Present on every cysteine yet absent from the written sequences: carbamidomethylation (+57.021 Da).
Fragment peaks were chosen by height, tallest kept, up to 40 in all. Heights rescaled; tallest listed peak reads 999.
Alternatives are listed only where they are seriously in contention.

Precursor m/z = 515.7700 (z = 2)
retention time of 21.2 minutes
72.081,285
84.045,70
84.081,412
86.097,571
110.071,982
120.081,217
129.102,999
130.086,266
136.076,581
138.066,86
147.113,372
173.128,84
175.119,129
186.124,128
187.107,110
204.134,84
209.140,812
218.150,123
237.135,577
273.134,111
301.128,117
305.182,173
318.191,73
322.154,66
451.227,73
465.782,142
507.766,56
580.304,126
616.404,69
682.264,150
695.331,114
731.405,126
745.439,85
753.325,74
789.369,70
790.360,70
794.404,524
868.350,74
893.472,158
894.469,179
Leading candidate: HVVDFQSAK
Confidence: almost certain
Modified residues: none; Formula: C46H71N13O14; Bonds covered: 7 of 8; Precursor neutral mass: 1029.525 Da; Residues the ladder does not order: F5-Q6
Fragment annotation:
72.081,285 immonium V
84.045,70 immonium Q-NH3
84.081,412 immonium K-NH3
86.097,571 ?
110.071,982 immonium H
120.081,217 immonium F
129.102,999 y1-H2O
130.086,266 y1-NH3
136.076,581 ?
138.066,86 ?
147.113,372 y1
173.128,84 ?
175.119,129 ?
186.124,128 ?
187.107,110 ?
204.134,84 ?
209.140,812 a2
218.150,123 y2
237.135,577 b2
273.134,111 ?
301.128,117 ?
305.182,173 y3
318.191,73 b3-H2O
322.154,66 ?
451.227,73 b4
465.782,142 ?
507.766,56 ?
580.304,126 y5
616.404,69 ?
682.264,150 ?
695.331,114 y6
731.405,126 ?
745.439,85 ?
753.325,74 ?
789.369,70 ?
790.360,70 ?
794.404,524 y7
868.350,74 ?
893.472,158 y8
894.469,179 y8+i

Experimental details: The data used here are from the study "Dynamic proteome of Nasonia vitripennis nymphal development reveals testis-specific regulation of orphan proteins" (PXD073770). Source organism: Nasonia vitripennis. Digestion enzyme: trypsin. Instrument used: Q Exactive HF.